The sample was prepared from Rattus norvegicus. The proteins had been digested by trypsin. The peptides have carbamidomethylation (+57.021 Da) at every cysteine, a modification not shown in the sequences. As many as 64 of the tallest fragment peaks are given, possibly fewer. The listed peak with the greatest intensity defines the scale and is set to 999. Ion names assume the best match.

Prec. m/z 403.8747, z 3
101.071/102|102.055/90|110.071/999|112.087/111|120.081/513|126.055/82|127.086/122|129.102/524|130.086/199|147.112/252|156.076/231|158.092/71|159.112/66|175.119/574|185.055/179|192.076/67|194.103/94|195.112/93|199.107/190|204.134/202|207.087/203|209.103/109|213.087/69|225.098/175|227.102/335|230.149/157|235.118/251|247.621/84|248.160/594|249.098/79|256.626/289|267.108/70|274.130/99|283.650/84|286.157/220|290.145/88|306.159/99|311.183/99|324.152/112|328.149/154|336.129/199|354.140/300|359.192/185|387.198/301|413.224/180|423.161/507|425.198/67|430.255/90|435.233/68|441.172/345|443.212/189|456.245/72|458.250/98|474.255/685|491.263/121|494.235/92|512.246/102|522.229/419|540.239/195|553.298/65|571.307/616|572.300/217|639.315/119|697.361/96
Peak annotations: y1 +K = 147.11; y2 +T = 248.16; y4 +PE = 474.26; y5 +P = 571.31; y5^2 = 286.16; b3 +SEH = 354.14; b4 +S = 441.17; b5 +V = 540.24; y1-H2O = 129.10; y1-NH3 = 130.09; y2-H2O = 230.15; y3-H2O = 359.19; y4-H2O = 456.25; y5-H2O = 553.30; b3-H2O = 336.13; b4-H2O = 423.16; b5-H2O = 522.23; a5 = 512.25; int PP = 195.11; int PE-CO = 199.11; int HS-H2O = 207.09; int HS = 225.10; int PE = 227.10; int EH-H2O = 249.10; int EH = 267.11; int PPE = 324.15; int PET = 328.15; int PPET = 425.20; imm E = 102.06; imm H = 110.07
Putative peptide: SEHSVVPPETK
Confidence in the match: 98%
Could also be: none
Chemical formula: C52H84N14O19
Calculated mass: 1208.6037 Da
Error: -1.2 ppm
Matched intensity: 61%
Cleavages seen: 7 of 10